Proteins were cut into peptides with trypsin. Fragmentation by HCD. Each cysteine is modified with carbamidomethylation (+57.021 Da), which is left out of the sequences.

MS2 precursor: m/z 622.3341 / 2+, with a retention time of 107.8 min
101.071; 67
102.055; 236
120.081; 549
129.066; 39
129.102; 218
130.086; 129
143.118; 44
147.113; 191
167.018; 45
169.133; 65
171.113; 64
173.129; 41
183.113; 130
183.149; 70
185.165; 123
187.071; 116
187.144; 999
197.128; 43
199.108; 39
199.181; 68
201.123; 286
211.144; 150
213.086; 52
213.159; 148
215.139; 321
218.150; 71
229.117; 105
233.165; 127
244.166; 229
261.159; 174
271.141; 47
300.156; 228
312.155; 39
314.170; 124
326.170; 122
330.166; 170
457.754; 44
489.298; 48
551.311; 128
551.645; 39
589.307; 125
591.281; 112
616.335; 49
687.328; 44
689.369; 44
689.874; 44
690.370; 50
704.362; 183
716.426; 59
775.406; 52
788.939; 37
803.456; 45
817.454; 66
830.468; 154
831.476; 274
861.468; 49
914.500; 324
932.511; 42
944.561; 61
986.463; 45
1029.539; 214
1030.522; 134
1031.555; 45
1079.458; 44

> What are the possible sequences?
TLDPLLMSEPK [0.99]

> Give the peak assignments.
y1: 147.11
y2: 244.17
y5: 591.28
y6: 704.36
y7: 817.45
y8: 914.50
y8++: 457.75
b2: 215.14
b3: 330.17
y1-H2O: 129.10
y1-NH3: 130.09
b2-H2O: 197.13
b3-H2O: 312.16
a2: 187.14
LDP internal: 326.17
imm(E): 102.06

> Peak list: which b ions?
b2 and b3.

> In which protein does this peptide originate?
XIAP-associated factor 1 (XAF1, Q6GPH4), residues 238 to 248.

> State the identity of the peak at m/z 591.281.
Peak at m/z 591.281, assigned y5: the last 5 residues (MSEPK), charge 1+.